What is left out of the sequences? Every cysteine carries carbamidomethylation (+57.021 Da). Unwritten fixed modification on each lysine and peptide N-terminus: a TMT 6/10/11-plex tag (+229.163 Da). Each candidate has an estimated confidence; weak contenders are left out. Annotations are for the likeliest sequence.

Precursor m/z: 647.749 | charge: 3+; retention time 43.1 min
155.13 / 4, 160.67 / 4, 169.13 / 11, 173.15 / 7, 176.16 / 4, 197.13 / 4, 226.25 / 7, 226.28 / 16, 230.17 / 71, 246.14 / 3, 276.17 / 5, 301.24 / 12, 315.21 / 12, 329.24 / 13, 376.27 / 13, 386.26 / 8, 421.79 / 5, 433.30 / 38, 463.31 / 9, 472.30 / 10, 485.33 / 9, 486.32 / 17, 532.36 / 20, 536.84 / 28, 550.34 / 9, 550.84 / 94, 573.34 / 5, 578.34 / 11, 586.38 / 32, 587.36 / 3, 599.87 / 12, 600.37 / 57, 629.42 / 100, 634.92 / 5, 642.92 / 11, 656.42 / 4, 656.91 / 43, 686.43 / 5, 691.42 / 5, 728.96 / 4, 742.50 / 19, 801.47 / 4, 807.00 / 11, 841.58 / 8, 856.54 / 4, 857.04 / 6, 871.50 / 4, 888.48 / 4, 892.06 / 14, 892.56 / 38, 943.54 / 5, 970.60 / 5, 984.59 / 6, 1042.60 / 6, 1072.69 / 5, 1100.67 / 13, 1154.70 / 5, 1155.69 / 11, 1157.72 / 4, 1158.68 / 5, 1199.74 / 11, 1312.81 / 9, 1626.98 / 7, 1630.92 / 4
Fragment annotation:
  169.13 internal PV-CO
  197.13 internal PV
  230.17 intact tag
  301.24 a1
  315.21 y4++
  329.24 b1
  376.27 y1
  386.26 b2
  421.79 b4++
  433.30 y2
  485.33 b3
  486.32 b5++
  532.36 y3
  550.34 y8++
  550.84 b6++
  586.38 internal VKE
  600.37 b7++
  629.42 y4
  656.91 b8++
  728.96 y9++
  742.50 y5
  807.00 y11++
  841.58 y6
  970.60 y7
  1100.67 b6
  1199.74 b7
  1312.81 b8
Match: VGVKEEVLPVGK
Conf.: almost certain
Other contenders: none in contention
Modifications: only the fixed ones | Monoisotopic mass: 1940.2279 Da | Matched intensity: 69% | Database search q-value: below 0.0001 | From protein: Proliferation marker protein Ki-67 (MKI67, P46013) | Position in protein: 2006-2017 | Species: Homo sapiens | Stretches of unproven order: none

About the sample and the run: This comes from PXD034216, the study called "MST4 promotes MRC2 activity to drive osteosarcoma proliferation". Source species: Homo sapiens. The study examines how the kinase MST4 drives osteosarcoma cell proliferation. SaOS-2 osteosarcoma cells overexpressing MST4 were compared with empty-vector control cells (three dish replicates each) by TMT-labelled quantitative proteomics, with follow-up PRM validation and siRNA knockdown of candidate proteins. Recorded for this sample: strain: SaOS-2; material: osteosarcoma cells; tmt mix: MST4 overexpression and empty vector control, three replicates each. Enzyme: trypsin. The peptide ions were fragmented by HCD; the mass spectrometer was Orbitrap Fusion.